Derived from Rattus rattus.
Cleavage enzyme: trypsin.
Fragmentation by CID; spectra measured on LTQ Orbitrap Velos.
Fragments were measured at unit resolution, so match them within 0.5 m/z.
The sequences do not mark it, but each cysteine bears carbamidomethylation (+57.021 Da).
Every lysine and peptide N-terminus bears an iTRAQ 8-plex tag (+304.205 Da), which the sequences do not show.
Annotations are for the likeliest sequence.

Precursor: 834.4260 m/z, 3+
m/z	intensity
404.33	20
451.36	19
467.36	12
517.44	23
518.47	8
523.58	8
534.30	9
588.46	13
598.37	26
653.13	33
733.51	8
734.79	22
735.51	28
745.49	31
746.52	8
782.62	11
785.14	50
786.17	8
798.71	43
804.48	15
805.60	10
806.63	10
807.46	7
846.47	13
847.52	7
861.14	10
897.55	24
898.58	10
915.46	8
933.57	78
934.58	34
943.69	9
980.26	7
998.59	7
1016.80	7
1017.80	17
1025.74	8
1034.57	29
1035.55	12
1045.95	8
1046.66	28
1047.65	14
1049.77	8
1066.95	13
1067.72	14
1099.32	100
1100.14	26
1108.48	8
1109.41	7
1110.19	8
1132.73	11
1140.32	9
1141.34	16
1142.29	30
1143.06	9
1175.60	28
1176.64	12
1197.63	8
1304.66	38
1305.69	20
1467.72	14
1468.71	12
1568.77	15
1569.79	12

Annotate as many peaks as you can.
451.36 is y1; 598.37 is y2; 745.49 is y3; 846.47 is y4; 1034.57 is y6; 1197.63 is y7; 1049.77 is y15²⁺; 404.33 is b1; 517.44 is b2; 733.51 is b4; 804.48 is b5; 1046.66 is b7; 1175.60 is b8; 588.46 is b8²⁺; 1304.66 is b9; 653.13 is b9²⁺; 1467.72 is b10; 734.79 is b10²⁺; 943.69 is b14-H2O²⁺; 467.36 is y5²⁺ or b6²⁺; 785.14 is b11²⁺ or y10²⁺; 915.46 is y5-H2O or b6-H2O; 933.57 is b6 or y5; 1568.77 is y10 or b11; 518.47 is b2 13C; 746.52 is y3 13C; 847.52 is y4 13C; 1035.55 is y6 13C; 1047.65 is b7 13C; 1176.64 is b8 13C; 1305.69 is b9 13C; 1468.71 is b10 13C

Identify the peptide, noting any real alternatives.
VISEAELEEYTSTM(ox)M(ox)K
Assignment confidence: confident, 99%

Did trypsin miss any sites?
Count: 0.